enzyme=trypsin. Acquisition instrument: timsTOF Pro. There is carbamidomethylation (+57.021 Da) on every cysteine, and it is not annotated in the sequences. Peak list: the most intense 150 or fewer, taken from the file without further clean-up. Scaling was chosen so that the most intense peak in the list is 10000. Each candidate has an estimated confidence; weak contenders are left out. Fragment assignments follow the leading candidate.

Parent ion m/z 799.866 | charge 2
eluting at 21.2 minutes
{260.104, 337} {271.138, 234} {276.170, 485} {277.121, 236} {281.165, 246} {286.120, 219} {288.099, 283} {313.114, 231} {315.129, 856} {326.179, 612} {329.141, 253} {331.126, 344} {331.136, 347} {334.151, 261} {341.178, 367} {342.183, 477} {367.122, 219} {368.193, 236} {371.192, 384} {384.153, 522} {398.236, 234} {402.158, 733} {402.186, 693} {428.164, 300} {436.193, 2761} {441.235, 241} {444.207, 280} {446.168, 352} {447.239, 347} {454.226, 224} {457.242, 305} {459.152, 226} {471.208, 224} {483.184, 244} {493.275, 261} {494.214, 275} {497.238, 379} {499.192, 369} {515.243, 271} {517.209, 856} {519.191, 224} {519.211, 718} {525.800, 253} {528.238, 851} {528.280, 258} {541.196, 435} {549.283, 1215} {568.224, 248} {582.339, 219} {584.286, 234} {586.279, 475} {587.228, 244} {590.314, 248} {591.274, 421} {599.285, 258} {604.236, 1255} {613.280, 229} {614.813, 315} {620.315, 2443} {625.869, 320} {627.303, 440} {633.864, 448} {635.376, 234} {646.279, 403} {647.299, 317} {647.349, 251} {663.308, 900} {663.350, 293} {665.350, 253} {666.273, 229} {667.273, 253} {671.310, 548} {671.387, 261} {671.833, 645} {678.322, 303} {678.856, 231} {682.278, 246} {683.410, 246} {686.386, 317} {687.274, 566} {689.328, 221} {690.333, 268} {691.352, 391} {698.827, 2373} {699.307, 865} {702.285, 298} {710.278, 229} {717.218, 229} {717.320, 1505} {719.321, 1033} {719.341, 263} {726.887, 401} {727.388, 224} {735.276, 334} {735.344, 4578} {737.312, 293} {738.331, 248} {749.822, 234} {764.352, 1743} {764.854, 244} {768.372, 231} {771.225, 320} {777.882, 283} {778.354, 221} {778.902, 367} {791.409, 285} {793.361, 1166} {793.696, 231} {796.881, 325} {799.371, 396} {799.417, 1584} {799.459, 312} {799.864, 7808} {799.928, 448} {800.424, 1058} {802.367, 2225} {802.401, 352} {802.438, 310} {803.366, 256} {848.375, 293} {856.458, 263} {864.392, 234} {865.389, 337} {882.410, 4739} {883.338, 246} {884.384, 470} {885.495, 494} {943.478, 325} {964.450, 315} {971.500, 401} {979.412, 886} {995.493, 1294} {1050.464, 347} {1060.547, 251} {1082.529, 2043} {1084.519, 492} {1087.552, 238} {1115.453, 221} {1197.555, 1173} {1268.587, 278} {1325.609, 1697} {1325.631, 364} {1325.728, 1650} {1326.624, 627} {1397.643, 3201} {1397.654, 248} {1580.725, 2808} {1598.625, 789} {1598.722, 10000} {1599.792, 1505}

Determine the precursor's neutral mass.
The calculation (m/z − 1.00728) × 2 returns 1597.717 Da.

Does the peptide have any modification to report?
No, none.

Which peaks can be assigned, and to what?
y2+ +TR at 276.170 | y3+ +C at 436.193 | y4+ +I at 549.283 | y5+ +A at 620.315 | y6+ +D at 735.344 | y7+ +F at 882.410 | y8+ +L at 995.493 | y9+ +S at 1082.529 | y10+ +D at 1197.555 | y10++ at 599.285 | y11+ +A at 1268.587 | y12+ +G at 1325.609 | y12++ at 663.308 | y13++ +A at 698.827 | y14++ +M at 764.352 | b4+ at 331.136 | b5+ +A at 402.186 | b6+ +D at 517.209 | b7+ +S at 604.236 | b8+ +L at 717.320 | b9+ +F at 864.392 | b10+ +D at 979.412 | b11+ +A at 1050.464 | y7-NH3+ at 865.389 | b6-H2O+ at 499.192 | b8-H2O+ at 699.307 | a8+ at 689.328 | parent++ at 799.864 | parent+ at 1598.722 | internal-MAG at 260.104 | internal-AGAD at 315.129 | internal-GADS at 331.126 | y14++ 13C at 764.854 | y12+ 13C at 1326.624

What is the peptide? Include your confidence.
AMAGADSLFDAICTR (firm)

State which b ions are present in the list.
b4, b5, b6, b7, b8, b9, b10 and b11.

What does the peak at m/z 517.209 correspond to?
For m/z 517.209, the assignment is b6+: the first 6 residues (AMAGAD), charge 1+.

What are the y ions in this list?
y2, y3, y4, y5, y6, y7, y8, y9, y10, y11, y12, y13 and y14.